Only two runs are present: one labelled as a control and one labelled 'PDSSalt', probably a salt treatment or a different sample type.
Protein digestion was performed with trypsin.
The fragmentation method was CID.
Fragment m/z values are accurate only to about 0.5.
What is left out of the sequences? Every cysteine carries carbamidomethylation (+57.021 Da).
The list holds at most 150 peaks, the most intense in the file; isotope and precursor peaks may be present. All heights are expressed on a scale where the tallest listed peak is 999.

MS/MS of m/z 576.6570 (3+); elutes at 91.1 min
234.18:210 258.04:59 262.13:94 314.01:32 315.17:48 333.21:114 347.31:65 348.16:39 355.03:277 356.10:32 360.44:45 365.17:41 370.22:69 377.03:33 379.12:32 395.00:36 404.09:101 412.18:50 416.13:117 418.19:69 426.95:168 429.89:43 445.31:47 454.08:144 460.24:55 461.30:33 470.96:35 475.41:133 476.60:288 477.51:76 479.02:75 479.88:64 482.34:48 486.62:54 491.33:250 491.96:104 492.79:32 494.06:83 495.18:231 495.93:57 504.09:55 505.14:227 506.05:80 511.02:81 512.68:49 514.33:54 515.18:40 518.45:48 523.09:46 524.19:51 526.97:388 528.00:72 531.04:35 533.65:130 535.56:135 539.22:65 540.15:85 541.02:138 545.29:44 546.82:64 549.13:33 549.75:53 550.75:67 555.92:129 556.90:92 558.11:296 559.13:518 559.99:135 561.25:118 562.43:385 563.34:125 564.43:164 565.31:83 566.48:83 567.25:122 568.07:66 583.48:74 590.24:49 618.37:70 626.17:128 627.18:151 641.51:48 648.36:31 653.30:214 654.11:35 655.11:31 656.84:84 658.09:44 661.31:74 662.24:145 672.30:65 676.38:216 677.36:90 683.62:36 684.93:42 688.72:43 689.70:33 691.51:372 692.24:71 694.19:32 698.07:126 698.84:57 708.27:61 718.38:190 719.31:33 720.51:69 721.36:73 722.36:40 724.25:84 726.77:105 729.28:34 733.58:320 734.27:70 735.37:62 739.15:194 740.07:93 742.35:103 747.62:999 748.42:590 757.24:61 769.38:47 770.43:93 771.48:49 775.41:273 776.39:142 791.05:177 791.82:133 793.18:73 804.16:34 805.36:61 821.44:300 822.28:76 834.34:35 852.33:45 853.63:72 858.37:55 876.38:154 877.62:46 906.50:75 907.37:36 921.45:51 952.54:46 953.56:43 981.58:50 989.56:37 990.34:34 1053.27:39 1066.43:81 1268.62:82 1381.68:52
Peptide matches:
- WAGTPLLLEASELLSK (99%)
Modified residues: none
Error: -0.8 ppm
Intensity explained: 24%
Bond coverage: 10 of 15
Neutral mass: 1726.949 Da
Residues whose order the peaks leave open: W1-A2, P5-L7, S11-E12, S15-K16
Identified fragments:
y7 or b14++ 747.62
b10++ 526.97
b13++ 691.51
b9++ 491.33
b5-H2O or y9++ 495.18
y6 676.38
y2 234.18
b8++ 426.95
y8 876.38
b11-H2O++ 561.25
b4 416.13
y6 isotope 677.36
y12++ 656.84
b12 1268.62
y3 347.31
b2 258.04
y4 460.24
b13 1381.68
b9 981.58
b3 315.17
y9 989.56